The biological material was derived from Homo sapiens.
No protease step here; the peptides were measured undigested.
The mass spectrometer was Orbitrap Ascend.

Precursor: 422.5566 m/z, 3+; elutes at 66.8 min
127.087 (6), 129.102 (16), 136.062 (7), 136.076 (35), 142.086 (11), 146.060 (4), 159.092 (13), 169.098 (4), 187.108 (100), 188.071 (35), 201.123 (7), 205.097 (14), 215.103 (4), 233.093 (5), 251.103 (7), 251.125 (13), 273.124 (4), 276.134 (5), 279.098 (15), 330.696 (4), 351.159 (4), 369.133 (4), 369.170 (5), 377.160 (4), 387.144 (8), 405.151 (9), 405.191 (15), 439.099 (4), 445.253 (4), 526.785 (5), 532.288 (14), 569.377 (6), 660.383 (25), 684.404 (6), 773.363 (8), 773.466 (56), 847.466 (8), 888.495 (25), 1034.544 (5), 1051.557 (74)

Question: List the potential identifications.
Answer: {"DVYDIKKQAW": "very strong, 99%"}

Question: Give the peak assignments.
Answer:
mz,ion
205.097,y1
276.134,y2
532.288,y4
660.383,y5
330.696,y5²⁺
773.466,y6
888.495,y7
1051.557,y8
215.103,b2
187.108,a2
251.103,int. YD-CO
279.098,int. YD
136.076,imm(Y)
159.092,imm(W)

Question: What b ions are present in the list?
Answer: b2.

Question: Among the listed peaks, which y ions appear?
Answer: y1, y2, y4, y5, y6, y7 and y8.

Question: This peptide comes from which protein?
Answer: Ubiquitin carboxyl-terminal hydrolase 37 (USP37, Q86T82), residues 910 to 919.

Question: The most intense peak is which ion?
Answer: The signal at m/z 187.108 is annotated a2: the first 2 residues (DV), charge 1+, minus CO.